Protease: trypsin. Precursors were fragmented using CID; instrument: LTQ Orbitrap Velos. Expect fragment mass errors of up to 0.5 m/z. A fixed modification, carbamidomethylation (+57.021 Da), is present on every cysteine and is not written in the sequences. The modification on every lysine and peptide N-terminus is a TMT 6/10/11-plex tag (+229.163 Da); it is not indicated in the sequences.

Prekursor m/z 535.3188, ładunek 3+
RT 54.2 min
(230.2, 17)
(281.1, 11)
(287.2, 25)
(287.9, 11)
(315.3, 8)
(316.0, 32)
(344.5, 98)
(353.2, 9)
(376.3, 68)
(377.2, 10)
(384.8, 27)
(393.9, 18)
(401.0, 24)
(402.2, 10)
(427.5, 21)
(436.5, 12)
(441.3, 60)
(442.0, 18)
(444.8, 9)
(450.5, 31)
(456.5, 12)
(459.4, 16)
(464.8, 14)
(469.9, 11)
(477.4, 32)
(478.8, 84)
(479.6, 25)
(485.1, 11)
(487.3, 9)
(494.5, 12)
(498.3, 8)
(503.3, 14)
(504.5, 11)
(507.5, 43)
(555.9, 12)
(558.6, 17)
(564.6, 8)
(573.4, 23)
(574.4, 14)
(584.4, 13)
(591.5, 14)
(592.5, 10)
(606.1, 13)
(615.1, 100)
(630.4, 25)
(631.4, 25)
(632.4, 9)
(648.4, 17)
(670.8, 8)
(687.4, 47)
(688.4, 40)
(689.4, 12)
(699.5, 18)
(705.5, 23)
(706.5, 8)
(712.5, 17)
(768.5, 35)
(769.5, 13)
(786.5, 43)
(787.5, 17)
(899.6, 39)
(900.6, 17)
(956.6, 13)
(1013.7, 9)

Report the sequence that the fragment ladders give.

The precursor has m/z 535.3188 and charge 3+, which gives a neutral mass of 1602.935 Da.

y series, C-terminal residue first, counted from water plus a proton (19.018):
y1 376.3: +357.3 = K(+229.16)
y2 477.4: +101.1 = T
y3 591.5: +114.1 = N
y4 648.4: +56.9 = G
y5 705.5: +57.1 = G
Going from the last y ion to the whole peptide (MH+): 898.4 = a stretch that the mass alone does not identify

Start at 1.007 (a proton) and follow the b series from the N-terminus:
b2 456.5: +455.5 = possibly E + P, or L/I + L/I, after taking off the terminal +229.16 (order not shown)
b3 584.4: +127.9 = Q
b4 699.5: +115.1 = D
b5 786.5: +87.0 = S
b6 899.6: +113.1 = L/I
b7 956.6: +57.0 = G
b8 1013.7: +57.1 = G
Delta mass, final b ion to full peptide (MH+ minus water): 572.2 = a stretch that the mass alone does not identify

The steps fix <455.5>QDSLGGNTK, where a mass stands for residues that they leave open. Mass does not tell L from I, so L stands for either.

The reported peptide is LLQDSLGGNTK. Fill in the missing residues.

- [+229.1629]-LL: calculated 455.331, observed 455.5
Total: 1602.935 Da calculated, 1602.935 Da from the precursor.

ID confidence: 99%
Peak identities:
mz,ion
315.3,a1
353.2,y5++
376.3,y1
377.2,y1 13C
384.8,b5-H2O++
393.9,b5++
441.3,b6-H2O++
450.5,b6++
456.5,b2
459.4,y2-H2O
469.9,b7-H2O++
477.4,y2
478.8,b7++
498.3,b8-H2O++
507.5,b8++
564.6,b9++
573.4,y3-H2O
584.4,b3
591.5,y3
615.1,b10++
630.4,y4-H2O
648.4,y4
699.5,b4
705.5,y5
706.5,y5 13C
768.5,b5-H2O
769.5,b5-H2O 13C
786.5,b5
787.5,b5 13C
899.6,b6
900.6,b6 13C
956.6,b7
1013.7,b8